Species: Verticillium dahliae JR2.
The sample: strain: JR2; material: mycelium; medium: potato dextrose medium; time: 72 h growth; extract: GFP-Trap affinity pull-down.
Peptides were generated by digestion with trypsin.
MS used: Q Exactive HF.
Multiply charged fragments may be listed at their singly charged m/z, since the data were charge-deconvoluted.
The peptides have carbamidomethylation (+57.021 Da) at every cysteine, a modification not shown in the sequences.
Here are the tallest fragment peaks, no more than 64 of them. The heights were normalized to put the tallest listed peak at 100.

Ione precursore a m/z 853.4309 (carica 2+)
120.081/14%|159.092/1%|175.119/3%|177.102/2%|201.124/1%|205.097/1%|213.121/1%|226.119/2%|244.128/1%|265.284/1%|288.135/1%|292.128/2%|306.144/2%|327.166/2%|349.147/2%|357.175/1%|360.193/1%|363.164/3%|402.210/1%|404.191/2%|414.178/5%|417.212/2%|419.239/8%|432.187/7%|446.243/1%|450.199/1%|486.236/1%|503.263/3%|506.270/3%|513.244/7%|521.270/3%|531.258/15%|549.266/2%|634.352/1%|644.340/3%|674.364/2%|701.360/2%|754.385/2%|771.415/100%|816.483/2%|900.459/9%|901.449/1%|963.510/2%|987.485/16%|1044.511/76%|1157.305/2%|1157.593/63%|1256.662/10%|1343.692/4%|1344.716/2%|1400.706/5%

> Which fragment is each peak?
[(771.415, "y7"), (1044.511, "y10"), (1157.593, "y11"), (987.485, "y9"), (531.258, "b6-H2O"), (120.081, "F immonium"), (1256.662, "y12"), (900.459, "y8"), (419.239, "y3"), (432.187, "b5-H2O"), (1400.706, "y14"), (1343.692, "y13"), (506.270, "y4"), (644.340, "b7-H2O"), (521.270, "a6"), (175.119, "y1"), (363.164, "b4"), (754.385, "y7-NH3"), (549.266, "b6"), (306.144, "b3"), (226.119, "internal GSV-H2O"), (674.364, "y6"), (701.360, "b8-H2O"), (177.102, "internal GF-CO"), (292.128, "internal FGS"), (349.147, "internal GFGS"), (450.199, "b5"), (205.097, "internal GF"), (402.210, "y3-NH3"), (288.135, "b3-H2O"), (244.128, "internal GSV")]

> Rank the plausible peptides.
1. TGFGSVLGSEPPASPFR - almost certain